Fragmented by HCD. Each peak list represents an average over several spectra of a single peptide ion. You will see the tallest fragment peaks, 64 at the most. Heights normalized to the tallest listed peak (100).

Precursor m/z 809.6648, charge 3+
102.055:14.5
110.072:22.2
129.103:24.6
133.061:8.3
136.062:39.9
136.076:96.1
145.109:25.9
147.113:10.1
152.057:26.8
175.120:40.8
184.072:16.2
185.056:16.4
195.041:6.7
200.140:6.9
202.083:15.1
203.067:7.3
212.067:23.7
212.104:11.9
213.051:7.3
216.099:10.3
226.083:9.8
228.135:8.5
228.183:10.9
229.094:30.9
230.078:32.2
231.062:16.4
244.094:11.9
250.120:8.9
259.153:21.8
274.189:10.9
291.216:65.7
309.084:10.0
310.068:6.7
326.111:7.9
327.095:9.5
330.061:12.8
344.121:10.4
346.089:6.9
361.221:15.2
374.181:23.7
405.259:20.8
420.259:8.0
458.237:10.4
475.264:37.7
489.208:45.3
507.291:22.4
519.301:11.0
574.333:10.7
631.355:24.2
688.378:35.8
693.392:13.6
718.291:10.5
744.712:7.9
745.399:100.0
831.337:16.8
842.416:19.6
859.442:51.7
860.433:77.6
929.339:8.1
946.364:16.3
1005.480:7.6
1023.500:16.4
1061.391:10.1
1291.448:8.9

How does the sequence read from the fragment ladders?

The 3+ precursor at m/z 809.6648 corresponds to a neutral mass of 2425.973 Da.

y ladder as read from the C-terminus, with water plus a proton (19.018) as the base:
y1 175.120: +156.102 = R
y2 274.189: +99.069 = V
y3 361.221: +87.032 = S
y4 475.264: +114.043 = N
y5 574.333: +99.069 = V
y6 631.355: +57.022 = G
y7 688.378: +57.023 = G
y8 745.399: +57.021 = G
y9 859.442: +114.043 = N
Taking the last y ion from MH+ leaves 1567.54 = an unassigned stretch

b ladder (N-terminus first), start = proton (1.007):
b1 259.153: +258.146 = N with the terminal +144.10
b2 374.181: +115.028 = D
b3 489.208: +115.027 = D
b? 831.337: +342.129 = an unassigned stretch
b? 946.364: +115.027 = D
b? 1061.391: +115.027 = D
b? 1291.448: +230.057 = tentatively D + D

Between the cleavages of b 1291.448 and y 859.442, by the precursor mass: 277.10 = a gap (could be N + Y, in either order)

Result: (+144.10)-NDD<gap 342.129>DD<gap 230.057><gap 277.10>NGGGVNSVR, incomplete where a mass is shown.

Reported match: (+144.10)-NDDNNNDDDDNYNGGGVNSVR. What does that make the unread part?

Gap 342.129 -> NNN (342.129)
Gap 230.057 -> DD (230.054)
Gap 277.10 -> NY (277.106)
Peptide mass: 2425.972 Da (calculated).

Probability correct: 0.99
Peak identities: Y immonium at 136.076; cleaved tag at 145.109; y1 at 175.120; internal NS-H2O at 184.072; internal NS at 202.083; internal DD-CO at 203.067; internal NN at 229.094; internal DN at 230.078; internal DD at 231.062; b1 at 259.153; y2 at 274.189; internal DNN at 344.121; internal DDD at 346.089; y3 at 361.221; b2 at 374.181; y4-NH3 at 458.237; y4 at 475.264; b3 at 489.208; y5 at 574.333; y6 at 631.355; y7 at 688.378; y8 at 745.399; b6 at 831.337; y9-NH3 at 842.416; y9 at 859.442; b7-NH3 at 929.339; b7 at 946.364; y10-NH3 at 1005.480; b8 at 1061.391; b10 at 1291.448